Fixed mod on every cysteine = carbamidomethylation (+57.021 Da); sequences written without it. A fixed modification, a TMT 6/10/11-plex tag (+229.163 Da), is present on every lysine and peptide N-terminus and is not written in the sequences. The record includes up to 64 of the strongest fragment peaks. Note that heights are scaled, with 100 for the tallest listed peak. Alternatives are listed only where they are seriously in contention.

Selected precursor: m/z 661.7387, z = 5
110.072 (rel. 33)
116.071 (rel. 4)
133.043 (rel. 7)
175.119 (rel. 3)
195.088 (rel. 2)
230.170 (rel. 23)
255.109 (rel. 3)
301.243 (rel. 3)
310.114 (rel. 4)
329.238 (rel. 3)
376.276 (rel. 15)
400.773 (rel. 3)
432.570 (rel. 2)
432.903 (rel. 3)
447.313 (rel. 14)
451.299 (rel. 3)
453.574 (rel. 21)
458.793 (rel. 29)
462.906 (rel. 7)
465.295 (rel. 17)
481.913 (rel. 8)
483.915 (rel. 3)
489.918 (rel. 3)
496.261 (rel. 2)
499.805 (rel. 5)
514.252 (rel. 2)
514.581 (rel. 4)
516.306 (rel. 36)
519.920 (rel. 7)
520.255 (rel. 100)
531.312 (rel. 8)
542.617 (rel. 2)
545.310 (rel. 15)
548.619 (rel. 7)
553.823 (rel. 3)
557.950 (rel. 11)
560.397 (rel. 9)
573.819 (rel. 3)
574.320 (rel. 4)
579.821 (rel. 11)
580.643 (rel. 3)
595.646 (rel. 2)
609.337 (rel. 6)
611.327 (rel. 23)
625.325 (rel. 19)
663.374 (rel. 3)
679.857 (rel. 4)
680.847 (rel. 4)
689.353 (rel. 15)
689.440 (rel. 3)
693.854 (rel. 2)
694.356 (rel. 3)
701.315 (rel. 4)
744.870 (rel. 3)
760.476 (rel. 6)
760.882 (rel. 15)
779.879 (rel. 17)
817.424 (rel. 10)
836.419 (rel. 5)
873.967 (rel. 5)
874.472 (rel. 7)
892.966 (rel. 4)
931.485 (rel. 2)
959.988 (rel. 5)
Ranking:
1. VNKECCHGDLLE[Methyl]CADDRAELAK (prob. 0.90)
Formula: C129[13C]12H233N36[15N]3O45S3; Calculated mass: 3303.6619 Da; Explained intensity: 78%; Source protein: Albumin (Alb, P07724); Species: Mus musculus; Neutral mass: 3303.657 Da; Stretches of unproven order: N2-K3
Ions assigned: immonium H = 110.07, immonium C(cam) = 133.04, internal HG = 195.09, intact tag = 230.17, a1+ = 301.24, internal HGD = 310.11, b1+ = 329.24, y1+ = 376.28, b3++ = 400.77, y2+ = 447.31, y6++ = 458.79, b7+++ = 462.91, b4++ = 465.30, b8+++ = 481.91, y7++ = 516.31, b9+++ = 520.26, b5++ = 545.31, b10+++ = 557.95, y3+ = 560.40, y8++ = 573.82, y8++ isotope = 574.32, b11+++ = 595.65, y9++ = 609.34, b6++ = 625.33, y10-NH3++ = 680.85, y10++ = 689.35, y4+ = 689.44, b7++ = 693.85, b7++ isotope = 694.36, y5+ = 760.48, y11++ = 760.88, b9++ = 779.88, y12++ = 817.42, b10++ = 836.42, y13++ = 873.97, y13++ isotope = 874.47, b11++ = 892.97, y14++ = 931.49, y15++ = 959.99

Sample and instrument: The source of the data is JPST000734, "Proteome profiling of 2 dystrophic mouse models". Sample source (organism): Mus musculus. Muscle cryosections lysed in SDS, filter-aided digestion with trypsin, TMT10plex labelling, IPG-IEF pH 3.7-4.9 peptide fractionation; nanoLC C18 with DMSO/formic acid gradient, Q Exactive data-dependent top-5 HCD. Recorded for this sample: strain: C57BL/6 background; material: tibialis anterior muscle; health: mixed: healthy and Duchenne muscular dystrophy models; multiplexed genotypes: wild type, mdx, mdx52 (3 mice each); fraction: IEF fraction 72. Digest: trypsin. The instrument was Q Exactive, and the fragmentation method was HCD.